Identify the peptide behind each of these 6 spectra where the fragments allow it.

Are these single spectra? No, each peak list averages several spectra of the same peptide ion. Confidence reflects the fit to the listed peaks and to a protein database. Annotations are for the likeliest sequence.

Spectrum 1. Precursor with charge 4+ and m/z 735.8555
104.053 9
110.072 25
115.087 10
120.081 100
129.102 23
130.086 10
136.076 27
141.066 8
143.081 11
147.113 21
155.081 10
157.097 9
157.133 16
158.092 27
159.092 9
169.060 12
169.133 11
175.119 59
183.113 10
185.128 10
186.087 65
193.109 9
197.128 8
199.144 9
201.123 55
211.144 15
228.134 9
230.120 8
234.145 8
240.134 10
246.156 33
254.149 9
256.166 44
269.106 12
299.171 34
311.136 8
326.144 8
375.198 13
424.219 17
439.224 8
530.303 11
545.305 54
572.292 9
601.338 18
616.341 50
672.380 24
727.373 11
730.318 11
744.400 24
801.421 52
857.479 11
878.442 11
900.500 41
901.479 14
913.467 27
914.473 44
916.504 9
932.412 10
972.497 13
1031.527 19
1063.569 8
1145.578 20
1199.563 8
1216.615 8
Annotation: y1 = 175.119 | y2 = 246.156 | y3 = 375.198 | y5 = 545.305 | y6 = 616.341 | y7 = 744.400 | y8 = 857.479 | b2 = 157.097 | y1-NH3 = 158.092 | y7-NH3 = 727.373 | b3-H2O = 240.134 | b11-H2O = 932.412 | a2 = 129.102 | imm(M) = 104.053 | imm(F) = 120.081
Suggested sequence: VGTSTAGSGMTFSPSQNGTSLDLQAGLEAR
Estimated confidence: good, 90%
Theoretical neutral mass: 2939.3931 Da
Protein: Antigen 43 (flu, P39180)

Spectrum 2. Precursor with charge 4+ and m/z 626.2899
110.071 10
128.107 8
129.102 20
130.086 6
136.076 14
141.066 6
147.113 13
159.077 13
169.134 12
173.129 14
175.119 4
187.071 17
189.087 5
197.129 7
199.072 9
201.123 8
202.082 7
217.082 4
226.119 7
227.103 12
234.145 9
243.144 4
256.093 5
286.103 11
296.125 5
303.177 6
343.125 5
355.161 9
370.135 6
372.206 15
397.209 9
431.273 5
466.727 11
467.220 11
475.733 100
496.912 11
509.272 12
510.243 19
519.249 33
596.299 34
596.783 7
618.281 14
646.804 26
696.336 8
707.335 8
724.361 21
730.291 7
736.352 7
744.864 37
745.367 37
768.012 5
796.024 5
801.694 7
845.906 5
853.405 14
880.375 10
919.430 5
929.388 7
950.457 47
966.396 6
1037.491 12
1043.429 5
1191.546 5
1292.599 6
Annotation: y1 = 147.113 | y2 = 234.145 | y3 = 397.209 | y8 = 929.388 | y9 = 1043.429 | y15++ = 880.375 | y17++ = 966.396 | y20+++ = 768.012 | y21+++ = 801.694 | b2 = 201.123 | b7++ = 372.206 | y1-H2O = 129.102 | y1-NH3 = 130.086 | a2 = 173.129 | imm(H) = 110.071 | imm(Y) = 136.076
Suggested sequence: VTNKKGDTSLYDHNDNTSDYSK
Estimated confidence: good, 90%
Theoretical neutral mass: 2501.1306 Da

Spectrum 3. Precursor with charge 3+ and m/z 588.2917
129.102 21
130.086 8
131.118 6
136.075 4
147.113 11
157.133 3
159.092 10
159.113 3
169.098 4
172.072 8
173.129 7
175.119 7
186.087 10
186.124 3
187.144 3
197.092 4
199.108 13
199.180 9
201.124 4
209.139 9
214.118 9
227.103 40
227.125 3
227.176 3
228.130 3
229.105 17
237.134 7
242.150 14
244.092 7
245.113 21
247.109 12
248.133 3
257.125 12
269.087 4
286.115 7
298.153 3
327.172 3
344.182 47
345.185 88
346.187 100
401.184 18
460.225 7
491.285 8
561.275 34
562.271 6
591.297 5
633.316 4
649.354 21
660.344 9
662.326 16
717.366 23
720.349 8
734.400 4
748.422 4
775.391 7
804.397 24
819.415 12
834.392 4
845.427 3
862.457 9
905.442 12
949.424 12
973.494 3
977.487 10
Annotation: y1 = 147.113 | y5 = 491.285 | y7 = 649.354 | y8 = 748.422 | y9 = 862.457 | y10 = 977.487 | y14++ = 775.391 | b2 = 214.118 | y1-H2O = 129.102 | y1-NH3 = 130.086 | y5-H2O++ = 237.134 | y9-NH3 = 845.427 | b2-NH3 = 197.092 | a2 = 186.124 | imm(W) = 159.092
Suggested sequence: VNEEWKN[Deamidated]NVGTGSTVK
Estimated confidence: fair, 75%
Could also be: VNEEWKNN[Deamidated]VGTGSTVK (speculative, 10%)
Same sequence; the site is what is uncertain.
Protein: Phosphate-binding protein PstS (pstS, P0AG82)

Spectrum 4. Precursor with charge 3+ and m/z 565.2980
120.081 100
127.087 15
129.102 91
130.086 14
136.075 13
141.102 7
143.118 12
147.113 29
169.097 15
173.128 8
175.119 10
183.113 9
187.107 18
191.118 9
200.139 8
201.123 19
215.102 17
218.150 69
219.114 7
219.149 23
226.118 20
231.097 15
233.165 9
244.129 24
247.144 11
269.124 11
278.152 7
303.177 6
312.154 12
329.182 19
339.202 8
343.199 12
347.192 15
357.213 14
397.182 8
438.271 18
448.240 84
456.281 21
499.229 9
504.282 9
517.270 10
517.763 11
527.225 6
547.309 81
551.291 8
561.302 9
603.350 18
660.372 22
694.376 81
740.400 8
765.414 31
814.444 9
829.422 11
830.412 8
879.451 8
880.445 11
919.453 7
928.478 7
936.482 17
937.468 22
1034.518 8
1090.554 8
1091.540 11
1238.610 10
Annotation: y1 = 147.113 | y2 = 218.150 | y3 = 347.192 | y4 = 448.240 | y5 = 547.309 | y6 = 694.376 | y7 = 765.414 | y8 = 880.445 | y9 = 937.468 | y10 = 1034.518 | y10++ = 517.763 | y11 = 1091.540 | y12 = 1238.610 | y14++ = 740.400 | b2 = 215.102 | b3 = 343.199 | b4 = 456.281 | b5 = 603.350 | b6 = 660.372 | b8 = 814.444 | y1-H2O = 129.102 | y1-NH3 = 130.086 | y2-H2O = 200.139 | y2-NH3 = 201.123 | y3-H2O = 329.182 | y9-H2O = 919.453 | b4-H2O = 438.271 | a2 = 187.107 | int. AF-CO = 191.118 | int. AF = 219.114 | int. FV-CO = 219.149 | int. TE = 231.097 | int. DK = 244.129 | int. FV = 247.144 | int. DKI = 357.213 | int. DKIF = 504.282 | imm(F) = 120.081
Suggested sequence: VDKIFGPGN[Deamidated]AFVTEAK
Estimated confidence: firm, 99%
Theoretical neutral mass: 1692.8723 Da
Protein: Histidinol dehydrogenase (hisD, P06988)

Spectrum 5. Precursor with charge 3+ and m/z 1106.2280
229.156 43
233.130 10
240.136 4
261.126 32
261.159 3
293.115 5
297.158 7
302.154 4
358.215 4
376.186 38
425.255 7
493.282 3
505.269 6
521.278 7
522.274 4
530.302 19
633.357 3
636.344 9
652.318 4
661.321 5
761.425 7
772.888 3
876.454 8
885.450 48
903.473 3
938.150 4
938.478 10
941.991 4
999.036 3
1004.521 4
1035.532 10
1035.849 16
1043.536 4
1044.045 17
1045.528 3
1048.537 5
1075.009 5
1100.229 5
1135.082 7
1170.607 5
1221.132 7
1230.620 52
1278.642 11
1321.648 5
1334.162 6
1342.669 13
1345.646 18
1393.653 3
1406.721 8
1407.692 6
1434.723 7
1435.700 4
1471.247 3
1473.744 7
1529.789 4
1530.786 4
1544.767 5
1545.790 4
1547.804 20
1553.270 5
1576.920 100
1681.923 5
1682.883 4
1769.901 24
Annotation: y7 = 903.473 | y8 = 1004.521 | y10 = 1230.620 | y11 = 1345.646 | y12 = 1473.744 | y13 = 1544.767 | y13++ = 772.888 | y15 = 1769.901 | y15++ = 885.450 | y16++ = 941.991 | y20++ = 1135.082 | y21++ = 1170.607 | y22++ = 1221.132 | y23++ = 1278.642 | y24++ = 1342.669 | y25++ = 1406.721 | y26++ = 1471.247 | b4 = 505.269 | b6 = 761.425 | b7 = 876.454 | b9 = 1048.537 | b12 = 1321.648 | b12++ = 661.321 | b13 = 1434.723 | b14 = 1547.804 | b19++ = 1044.045 | y24-NH3++ = 1334.162 | b3-H2O = 358.215 | b12-H2O++ = 652.318 | b14-H2O = 1529.789 | b14-NH3 = 1530.786 | b19-NH3++ = 1035.532 | prec-H2O+++ = 1100.229 | int. YE = 293.115 | int. PQA = 297.158 | int. PQAK = 425.255 | y13 iso1 = 1545.790
Suggested sequence: VLYEKQDTAGSELLPQAKDPETTAQWIER
Estimated confidence: firm, 99%
Theoretical neutral mass: 3315.6623 Da
Protein: Uncharacterized protein YbiB (ybiB, P30177)

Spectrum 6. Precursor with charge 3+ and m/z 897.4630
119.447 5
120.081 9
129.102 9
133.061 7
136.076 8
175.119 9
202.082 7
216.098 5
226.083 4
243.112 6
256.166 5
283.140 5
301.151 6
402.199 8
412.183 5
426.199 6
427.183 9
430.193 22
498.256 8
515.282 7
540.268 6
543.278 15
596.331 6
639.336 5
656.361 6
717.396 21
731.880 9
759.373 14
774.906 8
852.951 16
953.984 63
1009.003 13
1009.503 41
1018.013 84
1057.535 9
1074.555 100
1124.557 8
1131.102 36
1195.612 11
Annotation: y1 = 175.119 | y10++ = 596.331 | y12++ = 717.396 | y13++ = 774.906 | y15++ = 852.951 | y17++ = 953.984 | y18++ = 1018.013 | y19++ = 1074.555 | y20++ = 1131.102 | y21++ = 1195.612 | b3 = 301.151 | b4 = 430.193 | b5 = 543.278 | b6 = 656.361 | y18-H2O++ = 1009.003 | y18-NH3++ = 1009.503 | b3-H2O = 283.140 | b4-H2O = 412.183 | b6-NH3 = 639.336 | b11-H2O = 1124.557 | a4 = 402.199 | a5 = 515.282 | int. SN = 202.082 | imm(Y) = 136.076
Suggested sequence: VSNELLQDSGVDIESYLANRIAQR
Estimated confidence: good, 90%
Theoretical neutral mass: 2689.3671 Da

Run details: In terms of species, the sample is from Escherichia coli. MS2 fragmentation method: HCD.